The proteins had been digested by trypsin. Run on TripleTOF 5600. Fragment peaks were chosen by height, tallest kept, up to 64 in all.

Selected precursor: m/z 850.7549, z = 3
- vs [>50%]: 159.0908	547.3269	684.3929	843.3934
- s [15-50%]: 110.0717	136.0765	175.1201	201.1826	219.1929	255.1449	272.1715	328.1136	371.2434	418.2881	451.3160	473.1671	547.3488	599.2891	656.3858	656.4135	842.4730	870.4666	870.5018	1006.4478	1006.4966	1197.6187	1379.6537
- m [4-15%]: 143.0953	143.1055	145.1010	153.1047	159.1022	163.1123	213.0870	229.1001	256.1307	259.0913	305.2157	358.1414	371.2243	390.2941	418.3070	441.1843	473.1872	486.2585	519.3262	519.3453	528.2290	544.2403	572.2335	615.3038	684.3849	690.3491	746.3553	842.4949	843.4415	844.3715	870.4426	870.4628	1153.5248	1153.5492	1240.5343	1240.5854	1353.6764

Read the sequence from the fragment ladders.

For precursor m/z 850.7549 and charge 3+: neutral mass 2549.243 Da.

y ions read from the C-terminal end; the starting point is water plus a proton (19.018):
y1 175.1201: +156.1023 = R
y2 272.1715: +97.0514 = P
y3 371.2434: +99.0719 = V
y4 486.2585: +115.0151 = D
y5 615.3038: +129.0453 = E
y6 746.3553: +131.0515 = M
y7 843.3934: +97.0381 = P
y8 1006.4478: +163.0544 = Y
y9 1153.5248: +147.0770 = F
From the final y ion to the whole peptide (MH+): 1396.73 = an unassigned stretch

b ladder, read from the N-terminal end, beginning with a proton (1.007):
b1 418.2881: +417.2808 = L/I with the terminal +304.21
b2 547.3488: +129.0607 = E
b3 684.3929: +137.0441 = H
b4 870.4666: +186.0737 = W

b 870.4666 plus y 1153.5248 differs from the neutral mass plus two protons by 527.27 = an unassigned stretch

That gives (+304.21)-LEHW[gap 527.27]FYPMEDVPR; these steps do not settle the rest. I and L are not distinguished.

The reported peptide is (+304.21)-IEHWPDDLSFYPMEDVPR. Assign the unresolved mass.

PDDLS weighs 527.223, for the gap of 527.27.
Its calculated mass is 2549.220 Da, and the precursor gives 2549.243.

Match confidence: very strong
Peaks accounted for: {"imm(H)": 110.0717, "imm(Y)": 136.0765, "imm(W)": 159.0908, "y1": 175.1201, "internal-PD": 213.0870, "internal-PM": 229.1001, "y2-NH3": 255.1449, "y2": 272.1715, "internal-PDD": 328.1136, "internal-PME": 358.1414, "y3": 371.2434, "a1": 390.2941, "b1": 418.2881, "internal-PMED": 473.1671, "y4": 486.2585, "a2": 519.3453, "internal-PDDLS": 528.2290, "b2": 547.3488, "internal-PMEDV": 572.2335, "b7 2+": 599.2891, "y5": 615.3038, "a3": 656.4135, "b3": 684.3929, "b9-H2O 2+": 690.3491, "y6": 746.3553, "a4": 842.4730, "y7": 843.3934, "b4": 870.4666, "y8": 1006.4478, "y9": 1153.5248, "y10": 1240.5854, "y11": 1353.6764, "b9-H2O": 1379.6537}